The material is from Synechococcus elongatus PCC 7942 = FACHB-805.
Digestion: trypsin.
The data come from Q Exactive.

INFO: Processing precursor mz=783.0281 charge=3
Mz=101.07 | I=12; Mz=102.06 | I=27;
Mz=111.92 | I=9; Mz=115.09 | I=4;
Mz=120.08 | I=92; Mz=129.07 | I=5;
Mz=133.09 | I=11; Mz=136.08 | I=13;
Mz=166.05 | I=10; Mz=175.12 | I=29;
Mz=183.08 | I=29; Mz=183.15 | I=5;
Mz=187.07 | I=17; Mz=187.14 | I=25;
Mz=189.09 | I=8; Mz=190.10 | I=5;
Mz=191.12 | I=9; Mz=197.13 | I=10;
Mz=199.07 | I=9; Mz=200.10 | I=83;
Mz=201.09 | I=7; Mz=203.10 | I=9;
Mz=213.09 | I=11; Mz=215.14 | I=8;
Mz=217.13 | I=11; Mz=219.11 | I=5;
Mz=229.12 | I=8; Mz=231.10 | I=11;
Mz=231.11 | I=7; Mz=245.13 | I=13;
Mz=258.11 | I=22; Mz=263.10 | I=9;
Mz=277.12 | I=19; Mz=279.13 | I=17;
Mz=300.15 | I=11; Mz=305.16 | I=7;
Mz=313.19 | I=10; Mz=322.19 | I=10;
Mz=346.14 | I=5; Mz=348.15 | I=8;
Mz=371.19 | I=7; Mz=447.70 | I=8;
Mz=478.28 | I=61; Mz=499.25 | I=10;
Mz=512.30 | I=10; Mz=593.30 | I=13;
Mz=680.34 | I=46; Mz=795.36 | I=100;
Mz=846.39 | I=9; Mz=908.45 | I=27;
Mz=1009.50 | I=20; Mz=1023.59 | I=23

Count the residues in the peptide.
21 amino acid residues.

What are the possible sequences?
AQLGEAFEFDTETLN[+0.9840]SDGVFR
Estimated probability: 99%
Runners-up: -

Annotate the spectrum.
795.36  y7
120.08  immonium F
200.10  b2
478.28  y4
680.34  y6
175.12  y1
183.08  b2-NH3
102.06  immonium E
908.45  y8
187.14  TL-CO internal
258.11  GEA internal
1009.50  y9
277.12  FE internal
187.07  GE internal
593.30  y5
101.07  immonium Q
231.10  TE internal
213.09  TE-H2O internal
300.15  LGE internal
313.19  b3
197.13  TL-H2O internal
499.25  b5
322.19  y2
263.10  FD internal
191.12  AF-CO internal
203.10  TE-CO internal
846.39  b8
229.12  LN[+0.9840] internal
215.14  TL internal
348.15  EAF internal
305.16  y2-NH3
371.19  LGEA internal
201.09  EA internal
219.11  AF internal